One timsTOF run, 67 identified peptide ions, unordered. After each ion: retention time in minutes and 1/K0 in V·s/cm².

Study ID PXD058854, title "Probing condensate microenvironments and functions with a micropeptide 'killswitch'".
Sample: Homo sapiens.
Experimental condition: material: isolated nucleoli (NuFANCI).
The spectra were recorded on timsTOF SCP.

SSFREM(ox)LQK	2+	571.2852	15.0	0.866
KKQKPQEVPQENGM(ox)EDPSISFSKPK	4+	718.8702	19.6	0.937
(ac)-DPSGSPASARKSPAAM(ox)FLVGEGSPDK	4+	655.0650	27.5	0.916
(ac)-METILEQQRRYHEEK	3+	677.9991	32.3	0.903
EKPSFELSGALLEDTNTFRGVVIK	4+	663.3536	50.4	0.934
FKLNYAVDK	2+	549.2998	26.0	0.853
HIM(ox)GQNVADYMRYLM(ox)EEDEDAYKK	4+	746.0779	45.4	0.939
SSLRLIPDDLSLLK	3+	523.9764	49.1	0.834
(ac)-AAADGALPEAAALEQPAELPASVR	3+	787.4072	49.7	1.032
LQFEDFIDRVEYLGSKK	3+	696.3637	51.1	0.923
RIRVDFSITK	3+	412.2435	28.1	0.730
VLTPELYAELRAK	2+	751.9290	37.3	1.099
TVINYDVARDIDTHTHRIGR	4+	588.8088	29.2	0.834
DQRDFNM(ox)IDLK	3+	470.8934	27.1	0.756
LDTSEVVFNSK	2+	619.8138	29.3	0.906
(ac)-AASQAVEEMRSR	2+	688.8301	26.6	0.996
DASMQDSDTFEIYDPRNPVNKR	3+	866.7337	33.8	1.015
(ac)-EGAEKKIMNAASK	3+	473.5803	22.6	0.776
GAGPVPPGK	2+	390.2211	12.6	0.697
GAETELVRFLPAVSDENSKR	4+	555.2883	41.5	0.858
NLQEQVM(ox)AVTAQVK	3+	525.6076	37.3	0.803
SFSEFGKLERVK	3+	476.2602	27.4	0.778
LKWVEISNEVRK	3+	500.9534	29.6	0.796
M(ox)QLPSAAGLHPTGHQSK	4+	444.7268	25.1	0.759
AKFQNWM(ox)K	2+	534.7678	15.9	0.846
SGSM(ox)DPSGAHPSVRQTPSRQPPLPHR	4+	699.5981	15.7	0.914
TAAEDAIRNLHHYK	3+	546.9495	21.8	0.805
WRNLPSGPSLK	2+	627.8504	27.2	0.930
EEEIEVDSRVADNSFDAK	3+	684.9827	29.5	0.929
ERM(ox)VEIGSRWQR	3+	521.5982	18.2	0.812
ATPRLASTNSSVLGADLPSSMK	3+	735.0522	36.6	0.926
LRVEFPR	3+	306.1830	27.5	0.664
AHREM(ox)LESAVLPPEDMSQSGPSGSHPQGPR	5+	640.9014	26.9	0.906
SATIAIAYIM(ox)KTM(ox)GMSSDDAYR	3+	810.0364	40.4	0.975
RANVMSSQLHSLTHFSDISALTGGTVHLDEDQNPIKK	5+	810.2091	43.1	1.046
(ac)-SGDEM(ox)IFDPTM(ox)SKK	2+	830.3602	29.0	1.043
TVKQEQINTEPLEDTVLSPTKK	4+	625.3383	33.6	0.915
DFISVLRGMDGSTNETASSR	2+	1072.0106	45.9	1.229
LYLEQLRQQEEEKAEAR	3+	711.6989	28.3	0.959
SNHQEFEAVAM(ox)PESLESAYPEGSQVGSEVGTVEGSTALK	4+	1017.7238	42.1	1.154
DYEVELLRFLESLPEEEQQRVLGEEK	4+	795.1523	62.2	1.009
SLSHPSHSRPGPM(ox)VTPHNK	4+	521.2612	11.2	0.815
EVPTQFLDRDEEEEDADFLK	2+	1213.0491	41.9	1.291
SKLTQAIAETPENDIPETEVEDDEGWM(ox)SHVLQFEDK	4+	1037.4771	45.6	1.006
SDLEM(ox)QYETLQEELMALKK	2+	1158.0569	52.0	1.234
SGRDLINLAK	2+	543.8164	25.2	0.887
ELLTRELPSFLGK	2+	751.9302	44.1	1.051
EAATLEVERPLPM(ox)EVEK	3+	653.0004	30.5	0.856
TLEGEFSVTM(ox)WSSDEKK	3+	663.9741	36.6	0.886
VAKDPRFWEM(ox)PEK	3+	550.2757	23.6	0.818
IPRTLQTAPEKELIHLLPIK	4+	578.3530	45.3	0.882
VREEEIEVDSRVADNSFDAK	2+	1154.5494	28.1	1.247
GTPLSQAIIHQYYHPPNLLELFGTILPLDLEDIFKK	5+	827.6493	64.2	1.107
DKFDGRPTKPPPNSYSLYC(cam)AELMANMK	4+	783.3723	39.6	0.907
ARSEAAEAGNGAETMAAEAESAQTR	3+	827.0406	26.0	0.952
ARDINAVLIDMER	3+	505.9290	37.6	0.793
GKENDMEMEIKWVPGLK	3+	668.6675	40.8	0.898
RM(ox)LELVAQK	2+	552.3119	18.5	0.877
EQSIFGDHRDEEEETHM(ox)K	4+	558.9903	16.3	0.801
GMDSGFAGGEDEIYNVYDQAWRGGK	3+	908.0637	46.2	1.036
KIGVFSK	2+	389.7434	17.7	0.742
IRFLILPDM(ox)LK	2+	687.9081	46.9	0.999
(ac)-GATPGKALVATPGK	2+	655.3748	26.2	0.959
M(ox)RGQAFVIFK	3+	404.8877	32.5	0.779
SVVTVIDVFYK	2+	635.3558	50.8	0.959
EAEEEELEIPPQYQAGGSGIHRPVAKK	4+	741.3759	28.6	0.937
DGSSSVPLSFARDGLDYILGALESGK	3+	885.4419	64.0	1.126